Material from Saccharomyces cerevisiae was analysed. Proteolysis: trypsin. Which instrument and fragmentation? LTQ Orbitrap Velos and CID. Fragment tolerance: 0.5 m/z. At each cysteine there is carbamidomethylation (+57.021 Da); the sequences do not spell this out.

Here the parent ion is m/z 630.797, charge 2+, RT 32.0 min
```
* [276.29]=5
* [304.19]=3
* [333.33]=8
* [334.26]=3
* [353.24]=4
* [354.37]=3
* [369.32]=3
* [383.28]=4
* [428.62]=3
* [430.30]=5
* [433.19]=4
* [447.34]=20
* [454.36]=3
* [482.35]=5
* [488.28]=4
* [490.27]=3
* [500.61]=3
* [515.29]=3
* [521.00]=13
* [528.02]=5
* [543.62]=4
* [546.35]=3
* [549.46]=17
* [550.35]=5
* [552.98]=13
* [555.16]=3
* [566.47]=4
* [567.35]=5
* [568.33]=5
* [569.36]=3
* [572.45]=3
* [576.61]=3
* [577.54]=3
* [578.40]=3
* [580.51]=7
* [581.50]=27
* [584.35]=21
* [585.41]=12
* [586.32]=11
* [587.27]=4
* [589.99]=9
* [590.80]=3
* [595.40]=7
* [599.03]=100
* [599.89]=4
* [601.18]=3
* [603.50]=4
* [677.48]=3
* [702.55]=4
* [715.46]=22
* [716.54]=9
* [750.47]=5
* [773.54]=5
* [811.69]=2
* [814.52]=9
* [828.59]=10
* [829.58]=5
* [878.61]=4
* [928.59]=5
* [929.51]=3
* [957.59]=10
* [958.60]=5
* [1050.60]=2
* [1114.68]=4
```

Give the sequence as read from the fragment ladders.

The precursor's neutral mass is 1259.579 Da, given m/z 630.797 and charge 2+.

The y-ion series, read from the C-terminus, with a start of 19.018 (water plus a proton):
y2 333.33: +314.31 = tentatively K/Q + W, order unknown
y3 447.34: +114.01 = N
y4 584.35: +137.01 = H
y5 715.46: +131.11 = M
y6 828.59: +113.13 = L/I
y7 957.59: +129.00 = E
Between the last y ion and the whole peptide (MH+): 303.00 = tentatively F + R, or M(+15.99) + R, order unknown

Beginning at a proton (1.007), read the b ions from the N-terminus:
b ion 304.19: +303.18 = tentatively F + R, or M(+15.99) + R, order unknown
b ion 546.35: +242.16 = tentatively E + L/I, or K/Q + N, order unknown
b ion 677.48: +131.13 = M
b ion 814.52: +137.04 = H
b ion 928.59: +114.07 = N
b ion 1114.68: +186.09 = W
How far from the last b ion to MH+ minus water? 127.90 = K/Q

So far the sequence reads [303.18 Da]ELMHNW(K/Q), with masses in place of the unread parts. Each L may be isoleucine.

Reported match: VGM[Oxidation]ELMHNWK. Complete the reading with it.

303.18 Da is VGM[Oxidation], whose residues add up to 303.125.
Whole peptide: calculated 1259.579 Da, measured 1259.579.

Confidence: 99%
Explained peaks: 581.50 (y9++), 715.46 (y5+), 584.35 (y4+), 447.34 (y3+), 552.98 (y8++), 957.59 (y7+), 828.59 (y6+), 814.52 (b7+), 716.54 (y5+ iso1), 333.33 (y2+), 567.35 (y4-NH3+), 928.59 (b8+), 829.58 (y6+ iso1), 958.60 (y7+ iso1), 276.29 (a3+), 430.30 (y3-NH3+), 1114.68 (b9+), 566.47 (y4-H2O+), 677.48 (b6+), 929.51 (b8+ iso1), 304.19 (b3+), 546.35 (b5+)